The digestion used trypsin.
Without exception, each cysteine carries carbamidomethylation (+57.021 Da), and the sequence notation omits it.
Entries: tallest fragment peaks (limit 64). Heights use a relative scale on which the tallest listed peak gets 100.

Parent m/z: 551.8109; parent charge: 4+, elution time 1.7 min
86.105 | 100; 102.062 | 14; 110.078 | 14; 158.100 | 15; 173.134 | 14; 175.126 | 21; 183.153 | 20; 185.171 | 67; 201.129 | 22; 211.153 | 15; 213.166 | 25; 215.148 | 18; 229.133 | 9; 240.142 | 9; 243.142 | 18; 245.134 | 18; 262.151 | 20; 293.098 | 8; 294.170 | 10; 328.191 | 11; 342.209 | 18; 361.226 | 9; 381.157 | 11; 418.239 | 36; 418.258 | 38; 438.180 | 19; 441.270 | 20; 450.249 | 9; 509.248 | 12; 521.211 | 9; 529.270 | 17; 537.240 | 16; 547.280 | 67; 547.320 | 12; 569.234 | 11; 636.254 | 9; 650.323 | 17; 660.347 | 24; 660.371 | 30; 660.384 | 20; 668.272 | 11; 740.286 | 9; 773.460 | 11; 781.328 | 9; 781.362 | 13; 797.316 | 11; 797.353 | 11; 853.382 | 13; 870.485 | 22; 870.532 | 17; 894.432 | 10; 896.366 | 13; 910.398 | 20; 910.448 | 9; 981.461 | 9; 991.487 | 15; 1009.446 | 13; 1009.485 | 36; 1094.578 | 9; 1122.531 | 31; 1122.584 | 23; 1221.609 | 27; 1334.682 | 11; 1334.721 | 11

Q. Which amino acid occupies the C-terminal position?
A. Residue: arginine (R).

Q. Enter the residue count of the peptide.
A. A total of 21 residues.

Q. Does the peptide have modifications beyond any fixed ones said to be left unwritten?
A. Negative.

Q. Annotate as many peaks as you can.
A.
262.15  y2 +SR
361.23  y3 +V
418.24  y4 +G
547.28  y5 +E
660.37  y6 +I
773.46  y7 +I
870.49  y8 +P
213.17  b2 +IV
441.27  b4 +ID
1122.58  b11
1221.61  b12 +V
1334.72  b13 +L
245.13  y2-NH3
529.27  y5-H2O
910.45  b9-H2O
185.17  a2
1094.58  a11
547.32  precursor-H2O^4
328.19  int(VID)
381.16  int(GADH)

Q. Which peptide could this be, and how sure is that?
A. IVIDLMGADHGVLPIIEGVSR - near certain

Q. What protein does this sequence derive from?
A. Phosphate acyltransferase (plsX, Q9ZMN1, Helicobacter pylori), residues 3 to 23.

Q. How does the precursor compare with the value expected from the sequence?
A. The m/z should be 551.8081 in theory, so the error is +5.0 ppm.